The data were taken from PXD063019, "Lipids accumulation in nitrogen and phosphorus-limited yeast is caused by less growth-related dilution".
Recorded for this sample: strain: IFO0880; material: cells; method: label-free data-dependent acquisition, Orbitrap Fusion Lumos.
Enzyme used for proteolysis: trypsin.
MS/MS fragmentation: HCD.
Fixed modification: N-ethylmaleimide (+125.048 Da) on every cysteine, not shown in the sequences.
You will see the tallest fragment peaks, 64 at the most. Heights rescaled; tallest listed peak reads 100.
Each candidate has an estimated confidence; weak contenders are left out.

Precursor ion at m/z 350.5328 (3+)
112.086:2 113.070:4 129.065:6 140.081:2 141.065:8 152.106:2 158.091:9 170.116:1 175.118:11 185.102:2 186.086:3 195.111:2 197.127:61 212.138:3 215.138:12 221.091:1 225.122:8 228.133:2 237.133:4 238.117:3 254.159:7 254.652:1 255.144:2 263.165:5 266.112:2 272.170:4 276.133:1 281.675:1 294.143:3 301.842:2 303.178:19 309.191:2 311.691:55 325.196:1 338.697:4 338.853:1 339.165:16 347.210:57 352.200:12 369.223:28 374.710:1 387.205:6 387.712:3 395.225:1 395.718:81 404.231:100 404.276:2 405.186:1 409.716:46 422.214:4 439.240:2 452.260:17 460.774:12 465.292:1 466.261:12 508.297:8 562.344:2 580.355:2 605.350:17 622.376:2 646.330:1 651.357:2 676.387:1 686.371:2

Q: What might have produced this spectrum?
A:
1) ELNAPRPPR (prob. 99%)

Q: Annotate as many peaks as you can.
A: 404.231: y7²⁺, 395.718: y7-NH3²⁺, 347.210: y6²⁺, 311.691: y5²⁺, 369.223: y3, 303.178: y5-NH3²⁺, 452.260: y8-NH3²⁺, 605.350: y5-NH3, 339.165: b3-H2O, 352.200: y3-NH3, 460.774: y8²⁺, 215.138: a2, 175.118: y1, 158.091: y1-NH3, 508.297: y4-NH3, 225.122: b2-H2O, 254.159: y2-H2O, 263.165: y4²⁺, 272.170: y2, 338.697: y6-NH3²⁺, 186.086: internal NA, 622.376: y5, 112.086: R-NH3 immonium, 439.240: internal NAPR, 228.133: internal LN, 255.144: y2-NH3, 195.111: internal PP, 254.652: y4-NH3²⁺, 676.387: y6-NH3, 325.196: internal APR

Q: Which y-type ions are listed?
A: y1, y2, y3, y4, y5, y6, y7 and y8.